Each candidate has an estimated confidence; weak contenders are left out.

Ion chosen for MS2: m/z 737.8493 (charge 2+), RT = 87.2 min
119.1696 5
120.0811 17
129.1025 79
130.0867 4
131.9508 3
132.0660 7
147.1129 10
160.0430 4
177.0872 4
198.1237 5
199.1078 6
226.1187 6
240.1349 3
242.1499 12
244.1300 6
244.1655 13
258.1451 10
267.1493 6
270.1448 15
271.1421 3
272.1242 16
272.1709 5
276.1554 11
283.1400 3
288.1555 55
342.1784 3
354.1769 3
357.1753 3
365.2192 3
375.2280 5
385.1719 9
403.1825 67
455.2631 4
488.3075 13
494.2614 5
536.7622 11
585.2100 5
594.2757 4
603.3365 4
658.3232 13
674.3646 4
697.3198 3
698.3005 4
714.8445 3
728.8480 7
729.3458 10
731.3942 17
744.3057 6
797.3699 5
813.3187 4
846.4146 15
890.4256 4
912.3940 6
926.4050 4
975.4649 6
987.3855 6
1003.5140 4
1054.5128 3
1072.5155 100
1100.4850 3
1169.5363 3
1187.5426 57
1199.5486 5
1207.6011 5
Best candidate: TK[Carboxymethyl]DPEDGADLVEK
Match confidence: possible
Lower-ranked matches: none
Fragment ions: 1072.5155 y10, 129.1025 y1-H2O, 403.1825 b3, 1187.5426 y11, 288.1555 b2, 731.3942 y7, 270.1448 b2-H2O, 846.4146 y8, 488.3075 y4, 276.1554 y2, 536.7622 y10++, 147.1129 y1, 729.3458 parent-H2O++ isotope, 258.1451 y2-H2O, 385.1719 b3-H2O, 728.8480 parent-H2O++, 975.4649 y9, 744.3057 b6, 987.3855 b9, 1199.5486 b11, 375.2280 y3, 130.0867 y1-NH3, 603.3365 y5, 594.2757 y11++, 1054.5128 y10-H2O, 1100.4850 b10, 1169.5363 y11-H2O, 357.1753 internal GADL

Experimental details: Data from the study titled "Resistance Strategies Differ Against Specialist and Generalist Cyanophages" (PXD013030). Conditions of this sample: organism: Synechococcus; treatment: cyanophage infection. The digestion used trypsin. Acquired on Q Exactive with HCD.